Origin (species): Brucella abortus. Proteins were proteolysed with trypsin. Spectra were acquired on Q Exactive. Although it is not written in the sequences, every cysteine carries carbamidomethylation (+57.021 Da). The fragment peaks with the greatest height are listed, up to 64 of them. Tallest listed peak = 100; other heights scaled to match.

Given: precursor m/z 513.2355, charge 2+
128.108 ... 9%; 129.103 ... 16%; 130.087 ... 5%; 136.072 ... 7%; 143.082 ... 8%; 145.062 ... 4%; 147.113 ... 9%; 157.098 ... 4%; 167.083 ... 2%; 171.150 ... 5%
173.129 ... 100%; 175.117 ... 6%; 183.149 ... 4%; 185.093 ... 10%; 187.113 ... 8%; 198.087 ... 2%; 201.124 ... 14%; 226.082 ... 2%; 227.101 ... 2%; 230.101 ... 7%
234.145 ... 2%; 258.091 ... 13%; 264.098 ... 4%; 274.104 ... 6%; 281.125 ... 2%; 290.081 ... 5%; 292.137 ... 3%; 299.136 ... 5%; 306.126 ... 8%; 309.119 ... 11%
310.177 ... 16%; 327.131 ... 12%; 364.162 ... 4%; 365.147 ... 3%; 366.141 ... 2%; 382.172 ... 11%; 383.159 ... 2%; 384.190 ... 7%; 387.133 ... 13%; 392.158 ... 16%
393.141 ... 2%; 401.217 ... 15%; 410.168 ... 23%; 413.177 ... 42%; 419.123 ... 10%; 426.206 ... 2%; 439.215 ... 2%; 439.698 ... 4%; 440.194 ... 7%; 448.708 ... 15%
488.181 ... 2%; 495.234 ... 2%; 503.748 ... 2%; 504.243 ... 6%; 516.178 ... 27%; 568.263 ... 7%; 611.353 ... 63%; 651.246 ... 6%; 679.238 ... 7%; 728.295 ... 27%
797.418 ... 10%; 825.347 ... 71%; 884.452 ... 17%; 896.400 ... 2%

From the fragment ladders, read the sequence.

With m/z 513.2355 and charge 2+, the precursor has a neutral mass of 1024.456 Da.

The y-ion series, read from the C-terminus, with a start of 19.018 (water plus a proton):
y1 147.113: +128.095 = K
y2 310.177: +163.064 = Y
y3 439.215: +129.038 = E
y4 568.263: +129.048 = E
y5 728.295: +160.032 = C(+57.02)
y6 825.347: +97.052 = P
From the final y ion to the full peptide (MH+): 200.12 = a mass that would fit L/I + S, or T + V

Together the steps give <200.12>PCEEYK, with each open stretch written as its mass.

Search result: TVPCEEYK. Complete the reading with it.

TV accounts for the 200.12 gap (calc. 200.116).
Whole peptide: calculated 1024.454 Da, measured 1024.456.

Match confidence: 99%
Peak annotations: 147.113 y1, 310.177 y2, 439.215 y3, 568.263 y4, 728.295 y5, 825.347 y6, 413.177 y6²⁺, 201.124 b2, 129.103 y1-H2O, 130.087 y1-NH3, 440.194 b4-H2O, 173.129 a2, 258.091 int. PC, 290.081 int. CE, 387.133 int. PCE, 419.123 int. CEE, 516.178 int. PCEE, 679.238 int. PCEEY